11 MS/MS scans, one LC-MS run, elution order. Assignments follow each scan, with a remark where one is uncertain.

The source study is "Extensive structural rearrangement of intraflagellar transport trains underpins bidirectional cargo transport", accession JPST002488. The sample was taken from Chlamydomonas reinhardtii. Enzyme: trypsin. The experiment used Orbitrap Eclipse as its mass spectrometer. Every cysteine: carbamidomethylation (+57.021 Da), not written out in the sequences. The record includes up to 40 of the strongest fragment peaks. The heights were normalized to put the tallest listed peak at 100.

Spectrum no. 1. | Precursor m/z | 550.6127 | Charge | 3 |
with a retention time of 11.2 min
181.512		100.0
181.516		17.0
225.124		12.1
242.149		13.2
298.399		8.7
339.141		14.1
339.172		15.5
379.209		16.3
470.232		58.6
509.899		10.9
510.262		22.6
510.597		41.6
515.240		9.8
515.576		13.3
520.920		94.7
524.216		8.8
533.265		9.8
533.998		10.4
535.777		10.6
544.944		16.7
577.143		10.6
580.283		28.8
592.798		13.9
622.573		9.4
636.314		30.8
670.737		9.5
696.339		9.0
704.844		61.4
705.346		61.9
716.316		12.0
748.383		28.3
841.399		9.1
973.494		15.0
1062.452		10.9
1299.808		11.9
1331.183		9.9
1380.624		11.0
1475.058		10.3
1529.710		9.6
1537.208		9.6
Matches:
1. LQHSGGPPQGDKATEK - strong
From protein: Uncharacterized protein (CHLRE_12g507450v5, A8IK60); Protein positions: 24-39; Organism: Chlamydomonas reinhardtii
Peak labels:
  225.124 b2-NH3
  242.149 b2
  339.141 int HSGG
  339.172 b7^2
  379.209 b3
  470.232 y14^3
  535.777 y10^2
  580.283 b6
  592.798 y12^2
  636.314 y13^2
  704.844 y14^2
  705.346 y14^2 13C
  748.383 y7
  973.494 y9

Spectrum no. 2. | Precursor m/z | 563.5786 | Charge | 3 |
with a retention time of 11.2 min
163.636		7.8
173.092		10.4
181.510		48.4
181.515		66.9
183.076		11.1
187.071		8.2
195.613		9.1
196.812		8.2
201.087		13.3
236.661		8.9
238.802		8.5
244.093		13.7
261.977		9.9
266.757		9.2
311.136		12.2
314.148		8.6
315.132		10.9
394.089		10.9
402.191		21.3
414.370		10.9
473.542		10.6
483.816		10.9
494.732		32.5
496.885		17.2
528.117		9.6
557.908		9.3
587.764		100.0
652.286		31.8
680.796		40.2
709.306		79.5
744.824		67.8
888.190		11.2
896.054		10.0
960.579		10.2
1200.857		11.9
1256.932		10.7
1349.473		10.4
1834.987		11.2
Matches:
1. EAAGGEGEGQGDGEGRGR - strong
From protein: tRNA (adenine(58)-N(1))-methyltransferase non-catalytic subunit TRM6 (CHLRE_12g543100v5, A0A2K3D6S5); Protein positions: 524-541; Organism: Chlamydomonas reinhardtii
Peak labels:
  173.092 a2
  183.076 b2-H2O
  187.071 int GE
  201.087 b2
  244.093 int GGE
  311.136 b4-H2O
  315.132 int EGQ
  402.191 y8^2
  494.732 y10^2
  496.885 y16^3
  557.908 precursor-NH3^3
  587.764 y12^2
  652.286 y13^2
  680.796 y14^2
  709.306 y15^2
  744.824 y16^2

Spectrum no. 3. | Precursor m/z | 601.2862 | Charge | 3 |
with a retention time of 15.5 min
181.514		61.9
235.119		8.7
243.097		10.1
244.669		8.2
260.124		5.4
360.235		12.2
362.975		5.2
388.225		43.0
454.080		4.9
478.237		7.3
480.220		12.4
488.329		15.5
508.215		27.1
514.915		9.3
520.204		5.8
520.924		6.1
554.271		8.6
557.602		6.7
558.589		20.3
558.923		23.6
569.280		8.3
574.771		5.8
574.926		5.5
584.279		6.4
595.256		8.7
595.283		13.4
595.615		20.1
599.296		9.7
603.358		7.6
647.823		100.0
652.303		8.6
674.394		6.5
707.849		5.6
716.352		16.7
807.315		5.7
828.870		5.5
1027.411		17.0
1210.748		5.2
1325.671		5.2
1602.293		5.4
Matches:
1. [Acetyl]-AEQHPSGYDTADKGRK - very strong
From protein: Uncharacterized protein (CHLRE_11g475150v5, A8JFQ9); Protein positions: 2-17; Organism: Chlamydomonas reinhardtii
Peak labels:
  235.119 int HP
  243.097 b2
  244.669 y4^2
  360.235 y3
  388.225 y7^2
  480.220 a4
  488.329 y4
  508.215 b4
  520.204 int PSGYD
  595.283 precursor-H2O^3
  595.615 precursor-NH3^3
  599.296 y11^2
  603.358 y5
  647.823 y12^2
  674.394 y6
  716.352 y13^2
  1027.411 b9

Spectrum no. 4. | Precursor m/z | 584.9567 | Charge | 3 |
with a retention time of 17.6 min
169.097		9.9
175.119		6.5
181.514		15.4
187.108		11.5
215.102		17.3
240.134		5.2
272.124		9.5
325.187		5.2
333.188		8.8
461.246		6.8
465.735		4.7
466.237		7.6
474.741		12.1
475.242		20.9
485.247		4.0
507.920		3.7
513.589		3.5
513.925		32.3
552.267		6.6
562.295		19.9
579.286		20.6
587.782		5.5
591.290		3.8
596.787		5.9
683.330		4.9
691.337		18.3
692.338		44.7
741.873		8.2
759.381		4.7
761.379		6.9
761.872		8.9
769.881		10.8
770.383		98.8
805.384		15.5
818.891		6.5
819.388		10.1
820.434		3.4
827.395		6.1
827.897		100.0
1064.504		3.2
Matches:
1. VDGVYRDEKETQSAR - very strong
From protein: Tr-type G domain-containing protein (CHLRE_06g284750v5, A0A2K3DPW5); Protein positions: 418-432; Organism: Chlamydomonas reinhardtii
Peak labels:
  175.119 y1
  187.108 a2
  215.102 b2
  272.124 b3
  333.188 y3
  461.246 y4
  465.735 y8-H2O^2
  474.741 y8^2
  513.589 y13^3
  562.295 y5
  683.330 y11-NH3^2
  691.337 y6
  769.881 y13^2
  805.384 b7
  827.395 y14^2

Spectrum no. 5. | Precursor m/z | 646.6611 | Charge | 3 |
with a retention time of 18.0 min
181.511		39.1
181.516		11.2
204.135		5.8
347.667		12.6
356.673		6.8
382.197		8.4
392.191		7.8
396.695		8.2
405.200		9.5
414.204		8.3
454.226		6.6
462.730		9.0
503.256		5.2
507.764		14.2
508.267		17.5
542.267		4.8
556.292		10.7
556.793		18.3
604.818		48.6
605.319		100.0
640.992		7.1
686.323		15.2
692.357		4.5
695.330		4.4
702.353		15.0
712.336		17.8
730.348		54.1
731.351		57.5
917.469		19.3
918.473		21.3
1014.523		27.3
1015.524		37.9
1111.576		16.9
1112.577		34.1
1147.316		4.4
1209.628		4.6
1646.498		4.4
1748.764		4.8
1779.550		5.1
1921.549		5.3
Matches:
1. RPSGSGSTPPPPQSQSSVGK - strong
From protein: Importin subunit alpha (CHLRE_02g094350v5, A0A2K3E1G3); Protein positions: 134-153; Organism: Chlamydomonas reinhardtii
Peak labels:
  204.135 y2
  356.673 b8-H2O^2
  405.200 b9-H2O^2
  414.204 b9^2
  462.730 b10^2
  507.764 y10^2
  508.267 y10^2 13C
  542.267 b6
  556.292 y11^2
  604.818 y12^2
  605.319 y6
  640.992 precursor-NH3^3
  692.357 y7
  702.353 a8
  712.336 b8-H2O
  730.348 b8
  731.351 b15^2
  917.469 y9
  918.473 y9 13C
  1014.523 y10
  1111.576 y11

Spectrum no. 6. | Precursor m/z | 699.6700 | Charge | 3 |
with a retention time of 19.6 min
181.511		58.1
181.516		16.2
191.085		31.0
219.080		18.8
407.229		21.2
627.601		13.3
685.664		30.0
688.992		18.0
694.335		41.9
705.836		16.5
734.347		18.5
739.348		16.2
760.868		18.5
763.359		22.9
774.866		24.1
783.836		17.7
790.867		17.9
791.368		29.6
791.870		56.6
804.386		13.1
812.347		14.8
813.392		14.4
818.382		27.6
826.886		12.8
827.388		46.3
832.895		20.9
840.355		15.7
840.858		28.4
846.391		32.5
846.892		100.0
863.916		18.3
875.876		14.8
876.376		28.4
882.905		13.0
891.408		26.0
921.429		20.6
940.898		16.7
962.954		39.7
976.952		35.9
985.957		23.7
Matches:
1. TRDTGGSRDTNGSLGASGPYK - weak
Peak labels:
  407.229 y3
  774.866 y16-H2O^2
  813.392 b8-H2O

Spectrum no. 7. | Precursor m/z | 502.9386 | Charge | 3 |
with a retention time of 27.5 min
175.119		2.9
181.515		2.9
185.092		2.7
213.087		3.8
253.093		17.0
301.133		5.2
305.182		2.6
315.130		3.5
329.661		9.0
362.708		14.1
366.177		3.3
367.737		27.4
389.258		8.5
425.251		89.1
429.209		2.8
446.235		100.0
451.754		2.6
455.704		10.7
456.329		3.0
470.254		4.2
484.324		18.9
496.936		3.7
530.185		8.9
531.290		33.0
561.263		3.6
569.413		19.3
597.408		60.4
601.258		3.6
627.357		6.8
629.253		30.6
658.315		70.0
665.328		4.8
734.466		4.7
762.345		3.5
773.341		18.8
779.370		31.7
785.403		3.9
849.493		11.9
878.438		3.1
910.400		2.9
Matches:
1. RTLLIHDPDPSSR - very strong
Peak labels:
  175.119 y1
  185.092 int PS
  213.087 int DP
  253.093 int HD
  329.661 y6^2
  366.177 int IHD
  367.737 b6^2
  425.251 b7^2
  429.209 y4-NH3
  446.235 y4
  455.704 y8^2
  456.329 a4
  484.324 b4
  496.936 precursor-H2O^3
  531.290 b9^2
  561.263 y5
  569.413 a5
  597.408 b5
  658.315 y6
  734.466 b6
  773.341 y7
  849.493 b7
  910.400 y8

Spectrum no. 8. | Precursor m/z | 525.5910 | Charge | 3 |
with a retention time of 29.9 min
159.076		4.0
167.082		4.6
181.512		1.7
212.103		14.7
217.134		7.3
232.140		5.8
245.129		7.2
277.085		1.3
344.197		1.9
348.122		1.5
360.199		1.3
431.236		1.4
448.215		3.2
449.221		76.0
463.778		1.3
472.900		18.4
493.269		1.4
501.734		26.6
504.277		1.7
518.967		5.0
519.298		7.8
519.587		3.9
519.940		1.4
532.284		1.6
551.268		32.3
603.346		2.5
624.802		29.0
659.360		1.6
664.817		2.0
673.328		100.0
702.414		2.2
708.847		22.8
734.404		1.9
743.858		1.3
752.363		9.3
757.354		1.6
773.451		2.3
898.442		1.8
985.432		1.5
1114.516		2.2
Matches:
1. ASAPFVGPERDSEGR - very strong
From protein: Uncharacterized protein (CHLRE_13g562100v5, A0A2K3CZ02); Protein positions: 169-183; Organism: Chlamydomonas reinhardtii
Peak labels:
  159.076 b2
  212.103 b3-H2O
  217.134 int PF-CO
  232.140 y2
  245.129 int PF
  344.197 int PFV
  448.215 y4
  449.221 y12^3
  472.900 y13^3
  501.734 y9^2
  519.587 precursor-H2O^3
  551.268 y10^2
  624.802 y11^2
  664.817 y12-NH3^2
  673.328 y12^2
  708.847 y13^2
  752.363 y14^2
  985.432 y9-NH3

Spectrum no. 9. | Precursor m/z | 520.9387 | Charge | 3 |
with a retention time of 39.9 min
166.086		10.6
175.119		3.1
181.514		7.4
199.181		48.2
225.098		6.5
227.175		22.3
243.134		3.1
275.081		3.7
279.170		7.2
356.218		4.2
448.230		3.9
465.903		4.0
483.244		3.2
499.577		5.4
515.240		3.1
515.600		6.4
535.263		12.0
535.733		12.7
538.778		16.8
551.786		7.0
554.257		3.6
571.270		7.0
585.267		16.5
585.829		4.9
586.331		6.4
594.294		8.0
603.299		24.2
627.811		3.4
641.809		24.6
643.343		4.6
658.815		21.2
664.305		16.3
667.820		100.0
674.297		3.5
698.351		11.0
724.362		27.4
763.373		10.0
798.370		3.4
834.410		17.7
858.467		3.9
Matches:
1. LLEEGGKAVESSWR - very strong
From protein: Uncharacterized protein (CHLRE_08g366850v5, A0A2K3DGX0); Protein positions: 704-717; Organism: Chlamydomonas reinhardtii
Peak labels:
  175.119 y1
  199.181 a2
  227.175 b2
  243.134 int LE
  356.218 b3
  448.230 y3
  483.244 y13^3
  535.263 y4
  538.778 y10^2
  594.294 y11-H2O^2
  603.299 y11^2
  658.815 y12-H2O^2
  664.305 y5
  667.820 y12^2
  724.362 y13^2
  763.373 y6
  834.410 y7

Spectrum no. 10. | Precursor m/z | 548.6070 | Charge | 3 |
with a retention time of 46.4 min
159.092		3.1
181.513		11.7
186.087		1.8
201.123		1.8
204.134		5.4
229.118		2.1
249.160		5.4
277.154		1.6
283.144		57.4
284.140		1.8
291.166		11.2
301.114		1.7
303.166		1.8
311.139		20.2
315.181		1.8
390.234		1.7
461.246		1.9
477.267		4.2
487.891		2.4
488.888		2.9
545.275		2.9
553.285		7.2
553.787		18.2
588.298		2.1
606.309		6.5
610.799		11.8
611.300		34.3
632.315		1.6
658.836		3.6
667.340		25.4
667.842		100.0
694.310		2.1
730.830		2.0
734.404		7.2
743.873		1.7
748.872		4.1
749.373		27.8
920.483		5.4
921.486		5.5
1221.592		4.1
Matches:
1. FYIDGQWKESVSGK - very strong
From protein: NADP-dependent glyceraldehyde-3-phosphate dehydrogenase (CHLRE_12g556600v5, A0A2K3D5S6); Protein positions: 19-32; Organism: Chlamydomonas reinhardtii
Peak labels:
  159.092 W immonium
  186.087 int GQ
  201.123 int ID-CO
  204.134 y2
  229.118 int ID
  249.160 int YI-CO
  277.154 int YI
  283.144 a2
  291.166 y3
  301.114 int DGQ
  311.139 b2
  315.181 int WK
  390.234 y4
  477.267 y5
  553.285 y10^2
  588.298 y6-H2O
  606.309 y6
  610.799 y11^2
  667.340 y12^2
  734.404 y7
  748.872 y13^2
  920.483 y8
  921.486 y8 13C

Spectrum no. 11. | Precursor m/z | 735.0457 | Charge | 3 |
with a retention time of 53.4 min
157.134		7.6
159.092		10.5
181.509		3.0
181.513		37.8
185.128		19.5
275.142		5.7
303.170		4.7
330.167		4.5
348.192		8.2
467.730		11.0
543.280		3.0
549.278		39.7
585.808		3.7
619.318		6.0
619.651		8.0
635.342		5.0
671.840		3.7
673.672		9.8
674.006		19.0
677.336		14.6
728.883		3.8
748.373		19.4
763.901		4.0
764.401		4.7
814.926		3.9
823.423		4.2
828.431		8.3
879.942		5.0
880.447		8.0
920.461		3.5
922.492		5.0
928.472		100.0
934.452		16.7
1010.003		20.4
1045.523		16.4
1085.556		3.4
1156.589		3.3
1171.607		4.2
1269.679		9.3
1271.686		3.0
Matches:
1. IAYPMNRPVGAVWAQPGYGR - strong
Peak labels:
  157.134 a2
  159.092 W immonium
  185.128 b2
  275.142 y5^2
  348.192 b3
  467.730 y8^2
  549.278 y5
  585.808 b11^2
  619.318 y17^3
  619.651 y17^3 13C
  635.342 b12^2
  673.672 y18^3
  674.006 y18^3 13C
  677.336 y6
  748.373 y7
  763.901 b14^2
  764.401 b14^2 13C
  879.942 y16^2
  880.447 y16^2 13C
  928.472 y17^2
  934.452 y8
  1010.003 y18^2
  1045.523 y19^2
  1269.679 b12